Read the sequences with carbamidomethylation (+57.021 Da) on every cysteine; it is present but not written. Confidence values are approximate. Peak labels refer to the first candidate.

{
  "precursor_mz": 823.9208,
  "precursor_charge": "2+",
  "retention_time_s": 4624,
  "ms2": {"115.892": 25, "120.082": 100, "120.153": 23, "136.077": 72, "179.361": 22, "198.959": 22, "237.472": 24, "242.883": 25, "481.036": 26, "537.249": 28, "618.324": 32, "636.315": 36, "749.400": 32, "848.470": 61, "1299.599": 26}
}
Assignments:
120.082: immonium F
136.077: immonium Y
537.249: b5
636.315: b6
749.400: b7
848.470: b8
ID: NLDHGVLVVGYGFEGA, strong
PTMs: none
Calculated mass: 1645.8100 Da
Precursor error: +10.3 ppm
Explained intensity: 59%
Bond coverage: 4 of 15
From protein: Cathepsin L2 (CTSV, O60911)
Residues: 274-289
Order not shown by the fragments: N1-G5, V9-A16

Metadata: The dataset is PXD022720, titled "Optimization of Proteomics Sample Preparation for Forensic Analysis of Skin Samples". The origin of the sample is Homo sapiens. Sample conditions: material: epidermal skin (pooled from donors); extract: ProteaseMAX surfactant; time: 16 h trypsin digestion; digestion temperature: 37 °C. Enzyme: trypsin. Source instrument: Q Exactive.